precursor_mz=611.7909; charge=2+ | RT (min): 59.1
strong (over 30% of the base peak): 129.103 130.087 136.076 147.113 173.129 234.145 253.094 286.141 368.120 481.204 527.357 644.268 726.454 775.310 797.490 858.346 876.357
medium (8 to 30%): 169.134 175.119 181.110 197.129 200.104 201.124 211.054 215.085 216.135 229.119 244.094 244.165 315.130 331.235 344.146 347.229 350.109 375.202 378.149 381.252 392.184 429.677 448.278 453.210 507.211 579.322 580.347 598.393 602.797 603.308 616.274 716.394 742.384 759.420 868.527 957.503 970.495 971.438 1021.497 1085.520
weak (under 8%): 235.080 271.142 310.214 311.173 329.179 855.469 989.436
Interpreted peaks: y1 (147.11) | y2 (234.15) | y3 (347.23) | y4 (448.28) | y5 (579.32) | y6 (742.38) | y7 (855.47) | y8 (970.50) | y9 (1085.52) | b2 (253.09) | b3 (368.12) | b4 (481.20) | b5 (644.27) | b6 (775.31) | b7 (876.36) | b8 (989.44) | y1-18 (129.10) | y1-17 (130.09) | y2-18 (216.14) | b2-18 (235.08) | b3-18 (350.11) | b7-18 (858.35) | b7-18^2 (429.68) | b8-18 (971.44) | a4 (453.21) | a5 (616.27) | LS-28 internal (173.13) | LS internal (201.12) | DL internal (229.12) | DDL internal (344.15) | DLY internal (392.18) | DDLY internal (507.21) | Y immonium (136.08)
Sequences that fit: {"HDDLYMTLSK": "firm"}
Precursor mass error: -2.2 ppm
Explained intensity: 70%

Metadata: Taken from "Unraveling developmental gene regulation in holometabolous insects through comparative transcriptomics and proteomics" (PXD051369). Species of origin: Bombyx mori. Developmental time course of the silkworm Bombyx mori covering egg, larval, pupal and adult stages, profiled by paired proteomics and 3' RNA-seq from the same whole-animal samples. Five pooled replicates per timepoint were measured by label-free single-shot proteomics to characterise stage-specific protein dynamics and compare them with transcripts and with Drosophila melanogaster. Sample conditions: material: whole animal; time: pupa, day 3 post-pupation; stage: pupa. Protease used: trypsin. Precursors were fragmented using HCD; instrument: Orbitrap Exploris 480.